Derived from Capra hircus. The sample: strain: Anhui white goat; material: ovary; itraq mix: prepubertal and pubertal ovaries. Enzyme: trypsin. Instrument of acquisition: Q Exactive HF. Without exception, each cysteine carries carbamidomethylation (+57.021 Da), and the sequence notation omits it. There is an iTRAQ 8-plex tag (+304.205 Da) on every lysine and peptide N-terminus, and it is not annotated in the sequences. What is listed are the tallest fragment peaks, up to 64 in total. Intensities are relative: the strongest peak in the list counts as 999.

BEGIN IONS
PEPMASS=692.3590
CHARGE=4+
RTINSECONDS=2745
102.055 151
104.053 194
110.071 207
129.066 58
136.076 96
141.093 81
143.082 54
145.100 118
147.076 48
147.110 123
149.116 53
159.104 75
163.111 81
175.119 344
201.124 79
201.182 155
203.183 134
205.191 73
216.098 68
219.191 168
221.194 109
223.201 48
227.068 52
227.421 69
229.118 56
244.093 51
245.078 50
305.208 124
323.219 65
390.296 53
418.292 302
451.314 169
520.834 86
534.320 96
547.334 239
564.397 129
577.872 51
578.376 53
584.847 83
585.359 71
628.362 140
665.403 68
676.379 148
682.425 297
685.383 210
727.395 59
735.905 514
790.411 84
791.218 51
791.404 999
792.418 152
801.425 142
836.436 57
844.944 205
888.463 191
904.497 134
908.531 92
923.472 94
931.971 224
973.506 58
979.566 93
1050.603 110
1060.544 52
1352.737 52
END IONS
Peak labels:
m/z 175.119: y1+ +R
m/z 682.425: y6+
m/z 534.320: y10++
m/z 584.847: y11++ +T
m/z 628.362: y12++ +S
m/z 685.383: y13++ +N
m/z 735.905: y14++ +T
m/z 801.425: y15++ +M
m/z 844.944: y16++ +S
m/z 888.463: y17++ +S
m/z 931.971: y18++ +S
m/z 418.292: b1+ +L
m/z 547.334: b2+ +E
m/z 676.379: b3+ +E
m/z 791.404: b4+ +D
m/z 904.497: b5+ +I
m/z 665.403: y6-NH3+
m/z 908.531: y8-NH3+
m/z 979.566: y9-NH3+
m/z 1050.603: y10-NH3+
m/z 1352.737: y13-NH3+
m/z 727.395: y14-NH3++
m/z 792.418: y15-H2O++
m/z 836.436: y16-NH3++
m/z 923.472: y18-NH3++
m/z 973.506: b6-H2O+
m/z 1060.544: b7-H2O+
m/z 390.296: a1+
m/z 143.082: internal AA
m/z 201.124: internal IS
m/z 216.098: internal TN
m/z 227.068: internal ED-H2O
m/z 229.118: internal DI
m/z 245.078: internal ED
m/z 102.055: imm. E
m/z 104.053: imm. M
Match: LEEDISSSMTNSTAASRPPVTLR (secure, 99%)
Mods: only the fixed ones
Neutral mass: 2765.407 Da